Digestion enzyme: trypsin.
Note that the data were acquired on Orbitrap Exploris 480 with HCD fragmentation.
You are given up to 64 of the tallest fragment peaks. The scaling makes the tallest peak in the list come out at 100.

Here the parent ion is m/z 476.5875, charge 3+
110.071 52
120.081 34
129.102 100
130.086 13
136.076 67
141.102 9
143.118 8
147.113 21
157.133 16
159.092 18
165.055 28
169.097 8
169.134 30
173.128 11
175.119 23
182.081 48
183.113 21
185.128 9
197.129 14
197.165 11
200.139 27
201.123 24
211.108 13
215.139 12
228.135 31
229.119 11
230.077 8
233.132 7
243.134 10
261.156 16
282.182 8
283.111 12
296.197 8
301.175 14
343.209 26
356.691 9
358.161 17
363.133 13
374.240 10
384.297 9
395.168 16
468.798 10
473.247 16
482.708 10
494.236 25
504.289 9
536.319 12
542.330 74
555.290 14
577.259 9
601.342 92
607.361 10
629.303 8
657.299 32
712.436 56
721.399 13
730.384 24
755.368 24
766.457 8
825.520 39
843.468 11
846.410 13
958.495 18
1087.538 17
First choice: LNIEDIEPSNRK
Est. probability: 99%
Formula: C60H102N18O22; Monoisotopic mass: 1426.7416 Da; Bond coverage: 8 of 11; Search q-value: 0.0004; Observed mass: 1426.741 Da
Annotated peaks: 129.102 (y1-H2O), 130.086 (y1-NH3), 147.113 (y1), 200.139 (a2), 211.108 (b2-NH3), 228.135 (b2), 301.175 (y5++), 356.691 (y6-H2O++), 358.161 (internal IED), 504.289 (y4), 601.342 (y5), 730.384 (y6), 843.468 (y7), 958.495 (y8), 1087.538 (y9)
Likely co-fragmented peptide: KLGIPAIGGK [z=2] - 261.156 (y3), 374.240 (y4), 542.330 (y6), 712.436 (y8), 825.520 (y9)